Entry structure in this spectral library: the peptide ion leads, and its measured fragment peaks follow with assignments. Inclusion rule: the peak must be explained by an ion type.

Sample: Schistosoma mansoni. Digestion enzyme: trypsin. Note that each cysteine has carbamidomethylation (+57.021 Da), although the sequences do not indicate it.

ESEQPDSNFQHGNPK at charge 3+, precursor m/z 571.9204
120.081 -> I=1224 immonium F
129.102 -> I=9999 y1-H2O
130.086 -> I=1340 y1-NH3
147.113 -> I=2317 y1
189.087 -> I=1570 a2
199.071 -> I=4004 b2-H2O
217.082 -> I=1226 b2
226.155 -> I=1369 y2-H2O
244.166 -> I=5258 y2
282.109 -> I=1204 internal PDS-H2O
300.119 -> I=457 internal PDS
309.131 -> I=984 internal HGN
327.130 -> I=583 internal SEQ-H2O
328.113 -> I=3108 b3-H2O
345.141 -> I=1675 internal SEQ
358.209 -> I=886 y3
414.163 -> I=482 internal PDSN
415.230 -> I=3410 y4
552.288 -> I=3879 y5
561.230 -> I=583 internal PDSNF
680.348 -> I=1476 y6
827.417 -> I=2710 y7
1028.493 -> I=2783 y9
1143.513 -> I=3298 y10
1240.570 -> I=1710 y11
ID confidence: high

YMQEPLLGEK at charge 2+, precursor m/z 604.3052
84.044 -> I=2854 immonium E-H2O
84.081 -> I=1833 immonium K-NH3
86.097 -> I=7553 immonium L/I
101.071 -> I=2479 immonium Q
102.055 -> I=1431 immonium E
104.053 -> I=1592 immonium M
129.102 -> I=2109 y1-H2O
130.086 -> I=776 y1-NH3
136.076 -> I=4902 immonium Y
147.112 -> I=1290 y1
183.149 -> I=308 internal PL-CO
211.144 -> I=500 internal PL
230.114 -> I=424 internal QE-CO
240.098 -> I=492 internal QE-H2O
258.109 -> I=887 internal QE
260.107 -> I=490 internal MQ
267.116 -> I=4389 a2
295.112 -> I=723 b2
324.228 -> I=307 internal PLL
333.177 -> I=2123 y3
423.170 -> I=496 b3
446.262 -> I=2610 y4
656.398 -> I=9999 y6
767.431 -> I=1418 y7-H2O
785.442 -> I=2502 y7
895.488 -> I=1282 y8-H2O
896.478 -> I=4223 y8-NH3
913.501 -> I=2517 y8
1044.538 -> I=587 y9
ID confidence: high